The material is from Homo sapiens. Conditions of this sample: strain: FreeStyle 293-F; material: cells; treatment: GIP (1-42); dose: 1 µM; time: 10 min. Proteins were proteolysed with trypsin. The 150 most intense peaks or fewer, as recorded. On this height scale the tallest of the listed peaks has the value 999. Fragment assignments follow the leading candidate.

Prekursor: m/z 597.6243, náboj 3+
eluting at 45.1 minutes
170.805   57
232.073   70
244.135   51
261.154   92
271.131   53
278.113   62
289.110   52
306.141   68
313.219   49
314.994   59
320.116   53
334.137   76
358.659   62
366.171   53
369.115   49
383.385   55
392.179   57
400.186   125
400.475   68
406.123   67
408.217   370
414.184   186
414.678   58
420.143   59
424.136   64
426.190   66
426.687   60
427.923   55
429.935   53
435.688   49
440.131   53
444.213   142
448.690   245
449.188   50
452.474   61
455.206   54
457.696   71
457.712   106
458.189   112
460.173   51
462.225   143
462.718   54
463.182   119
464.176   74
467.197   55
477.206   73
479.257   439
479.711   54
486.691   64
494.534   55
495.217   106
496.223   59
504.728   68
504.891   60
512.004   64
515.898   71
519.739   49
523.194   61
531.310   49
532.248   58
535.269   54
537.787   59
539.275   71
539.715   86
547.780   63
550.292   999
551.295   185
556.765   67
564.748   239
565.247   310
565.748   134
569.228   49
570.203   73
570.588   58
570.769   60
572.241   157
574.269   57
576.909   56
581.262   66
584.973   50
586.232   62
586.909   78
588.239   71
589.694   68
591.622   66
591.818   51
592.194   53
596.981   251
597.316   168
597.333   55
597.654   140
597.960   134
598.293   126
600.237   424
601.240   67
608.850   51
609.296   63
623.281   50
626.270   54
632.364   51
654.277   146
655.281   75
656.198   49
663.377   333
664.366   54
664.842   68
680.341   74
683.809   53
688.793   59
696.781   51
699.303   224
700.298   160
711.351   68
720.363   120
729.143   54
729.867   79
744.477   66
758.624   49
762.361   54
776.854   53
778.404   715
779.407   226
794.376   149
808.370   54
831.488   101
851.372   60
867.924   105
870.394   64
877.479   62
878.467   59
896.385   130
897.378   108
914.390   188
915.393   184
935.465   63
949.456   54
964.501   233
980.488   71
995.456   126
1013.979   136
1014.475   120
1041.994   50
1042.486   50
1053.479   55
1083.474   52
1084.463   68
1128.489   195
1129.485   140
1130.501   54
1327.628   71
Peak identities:
261.154	y2 +NK
408.217	y3 +F
479.257	y4 +A
550.292	y5 +A
663.377	y6 +I
778.404	y7 +D
877.479	y8 +V
964.501	y9 +S
664.842	y12(2+) +HVQ
334.137	b2 +[Carbamidomethyl]-FE
463.182	b3 +E
600.237	b4 +H
699.303	b5 +V
414.184	b6(2+) +Q
914.390	b7 +S
457.696	b7(2+)
1128.489	b9 +VD
564.748	b9(2+)
462.225	y4-NH3
720.363	y13-H2O(2+)
896.385	b7-H2O
448.690	b7-H2O(2+)
995.456	b8-H2O
683.809	b12-NH3(2+)
306.141	a2
572.241	a4
591.622	parent-H2O(3+)
366.171	int. EHV
495.217	int. EEHV
449.188	b7-H2O(2+)+i
496.223	int. EEHV+i
551.295	y5+i
565.247	b9(2+)+i
565.748	b9(2+)+2i
601.240	b4+i
779.407	y7+i
915.393	b7+i
1129.485	b9+i
Best match: [Carbamidomethyl]-FEEHVQSVDIAAFNK
Conf.: 0.65
Alternatives: FE[Carbamidomethyl]EHVQSVDIAAFNK [0.05]
Neutral mass: 1789.851 Da